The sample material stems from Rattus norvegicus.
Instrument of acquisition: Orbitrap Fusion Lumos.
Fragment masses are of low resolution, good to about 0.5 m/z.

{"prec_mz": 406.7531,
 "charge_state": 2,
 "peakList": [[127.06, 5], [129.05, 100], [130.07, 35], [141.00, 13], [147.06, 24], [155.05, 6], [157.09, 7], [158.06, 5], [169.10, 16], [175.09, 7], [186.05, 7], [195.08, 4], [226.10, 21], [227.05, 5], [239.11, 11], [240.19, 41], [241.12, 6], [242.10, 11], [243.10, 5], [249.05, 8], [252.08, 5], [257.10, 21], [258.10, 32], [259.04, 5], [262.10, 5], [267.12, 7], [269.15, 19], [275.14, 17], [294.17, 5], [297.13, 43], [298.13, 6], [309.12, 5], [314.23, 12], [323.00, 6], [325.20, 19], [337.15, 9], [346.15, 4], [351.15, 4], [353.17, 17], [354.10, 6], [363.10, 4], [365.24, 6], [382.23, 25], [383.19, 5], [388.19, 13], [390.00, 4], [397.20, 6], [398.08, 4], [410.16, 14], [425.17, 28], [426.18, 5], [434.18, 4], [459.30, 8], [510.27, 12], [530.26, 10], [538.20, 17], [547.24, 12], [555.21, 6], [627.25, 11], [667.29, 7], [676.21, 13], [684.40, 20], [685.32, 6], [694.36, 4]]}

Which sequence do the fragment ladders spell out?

The neutral mass is 811.492 Da for the 2+ precursor at m/z 406.7531.

y ions read from the C-terminal end; the starting point is water plus a proton (19.018):
y1 147.06: +128.04 = K/Q
y3 388.19: +241.13 = a gap, perhaps K/Q + L/I
y4 459.30: +71.11 = A
y? 684.40: +225.10 = a gap, perhaps K/Q + P
Whole peptide (MH+) minus the last y ion: 128.10 = K/Q

b-ion series, N-terminus onward, starting at 1.007 (a proton):
b2 226.10: +225.09 = a gap, perhaps K/Q + P
b3 297.13: +71.03 = A
b? 425.17: +128.04 = a gap, perhaps K/Q, or A + G
From the last b ion up to MH+ less water: 369.32 = a gap, not read here

Joining the ladders at b 226.10 and y 684.40: 96.99 = P
Joining the ladders at b 297.13 and y 459.30: 57.08 = G

Together the steps give (K/Q)PAGA<241.13>(K/Q), with each open stretch written as its mass.

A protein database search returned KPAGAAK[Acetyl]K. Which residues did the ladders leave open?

AK[Acetyl] accounts for the 241.13 gap (calc. 241.143).
Total: 811.492 Da calculated, 811.492 Da from the precursor.

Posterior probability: 95%
Ion assignments:
- 147.06: y1
- 388.19: y3
- 459.30: y4
- 294.17: y6(2+)
- 684.40: y7
- 226.10: b2
- 297.13: b3
- 425.17: b5
- 129.05: y1-18
- 667.29: y7-17
- 337.15: b4-17
- 269.15: a3
- 397.20: a5
- 426.18: b5+i
- 685.32: y7+i